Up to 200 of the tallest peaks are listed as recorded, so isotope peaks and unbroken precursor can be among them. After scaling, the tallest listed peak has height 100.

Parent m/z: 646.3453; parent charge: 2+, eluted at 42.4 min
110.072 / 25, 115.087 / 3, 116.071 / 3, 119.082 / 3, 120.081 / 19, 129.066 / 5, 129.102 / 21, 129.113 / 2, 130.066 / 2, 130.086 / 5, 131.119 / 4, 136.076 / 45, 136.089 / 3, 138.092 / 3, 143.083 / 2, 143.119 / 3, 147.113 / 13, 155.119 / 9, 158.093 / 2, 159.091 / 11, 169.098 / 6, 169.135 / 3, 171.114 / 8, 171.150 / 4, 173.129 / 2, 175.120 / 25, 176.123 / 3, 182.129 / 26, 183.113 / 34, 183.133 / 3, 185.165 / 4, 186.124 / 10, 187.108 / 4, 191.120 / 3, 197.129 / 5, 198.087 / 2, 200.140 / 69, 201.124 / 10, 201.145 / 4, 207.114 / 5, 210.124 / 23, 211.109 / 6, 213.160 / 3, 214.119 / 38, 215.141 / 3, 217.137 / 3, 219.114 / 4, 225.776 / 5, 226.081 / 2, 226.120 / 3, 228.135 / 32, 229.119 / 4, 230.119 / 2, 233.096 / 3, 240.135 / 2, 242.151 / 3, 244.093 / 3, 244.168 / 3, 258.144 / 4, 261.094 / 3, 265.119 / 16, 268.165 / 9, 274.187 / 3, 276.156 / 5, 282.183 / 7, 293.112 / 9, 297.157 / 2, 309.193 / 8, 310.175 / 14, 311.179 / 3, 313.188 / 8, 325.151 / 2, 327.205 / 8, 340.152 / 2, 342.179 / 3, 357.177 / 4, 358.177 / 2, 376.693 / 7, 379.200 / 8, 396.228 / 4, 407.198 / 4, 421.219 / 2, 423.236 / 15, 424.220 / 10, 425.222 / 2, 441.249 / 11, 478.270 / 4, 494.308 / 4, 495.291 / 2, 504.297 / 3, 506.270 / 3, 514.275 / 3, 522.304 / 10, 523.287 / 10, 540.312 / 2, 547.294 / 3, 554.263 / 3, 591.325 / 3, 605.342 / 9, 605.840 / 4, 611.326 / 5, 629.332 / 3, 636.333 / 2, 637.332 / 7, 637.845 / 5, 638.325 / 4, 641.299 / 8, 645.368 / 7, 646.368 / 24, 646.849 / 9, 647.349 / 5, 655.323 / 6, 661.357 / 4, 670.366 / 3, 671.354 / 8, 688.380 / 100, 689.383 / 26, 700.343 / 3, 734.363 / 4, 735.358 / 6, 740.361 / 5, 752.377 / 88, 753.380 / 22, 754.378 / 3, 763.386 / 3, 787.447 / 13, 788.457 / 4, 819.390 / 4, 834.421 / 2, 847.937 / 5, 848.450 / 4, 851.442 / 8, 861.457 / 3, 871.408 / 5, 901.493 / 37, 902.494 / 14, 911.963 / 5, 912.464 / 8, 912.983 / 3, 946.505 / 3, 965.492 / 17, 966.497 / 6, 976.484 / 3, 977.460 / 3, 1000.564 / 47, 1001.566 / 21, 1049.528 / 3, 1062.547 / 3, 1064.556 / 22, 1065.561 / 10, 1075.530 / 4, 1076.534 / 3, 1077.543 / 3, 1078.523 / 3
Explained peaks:
| m/z | ion |
|---|---|
| 120.081 | imm F |
| 129.113 | imm R |
| 158.093 | y1-NH3 |
| 175.120 | y1 |
| 176.123 | y1 M+1 |
| 200.140 | a2 |
| 201.145 | a2 M+1 |
| 210.124 | b2-H2O |
| 211.109 | b2-NH3 |
| 228.135 | b2 |
| 274.187 | y2 |
| 309.193 | b3-H2O |
| 310.175 | b3-NH3 |
| 311.179 | b3-NH3 M+1 |
| 313.188 | int VVN |
| 327.205 | b3 |
| 376.693 | y6^2 |
| 421.219 | y3 |
| 423.236 | b4-H2O |
| 424.220 | b4-NH3 |
| 425.222 | b4-NH3 M+1 |
| 441.249 | b4 |
| 504.297 | y4-CH4SO |
| 522.304 | b5-H2O |
| 523.287 | b5-NH3 |
| 540.312 | b5 |
| 591.325 | y5-CH4SO |
| 637.332 | prec-H2O^2 |
| 655.323 | y5 |
| 688.380 | y6-CH4SO |
| 689.383 | y6-CH4SO M+1 |
| 734.363 | y6-H2O |
| 735.358 | y6-NH3 |
| 752.377 | y6 |
| 753.380 | y6 M+1 |
| 754.378 | y6 M+2 |
| 787.447 | y7-CH4SO |
| 788.457 | y7-CH4SO M+1 |
| 834.421 | y7-NH3 |
| 851.442 | y7 |
| 901.493 | y8-CH4SO |
| 902.494 | y8-CH4SO M+1 |
| 965.492 | y8 |
| 966.497 | y8 M+1 |
| 1000.564 | y9-CH4SO |
| 1001.566 | y9-CH4SO M+1 |
| 1064.556 | y9 |
| 1065.561 | y9 M+1 |
Leading candidate: QVVNVPSFM[+15.9949]VR
How sure: high
Other possibilities: none
Theoretical neutral mass: 1290.6754 Da | Error: +0.5 ppm | Backbone bonds with an ion: 8 of 10 | Observed mass: 1290.676 Da | Residues the ladder does not order: Q1-V2, S7-F8

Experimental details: Cleaved with trypsin. Fragmentation: HCD.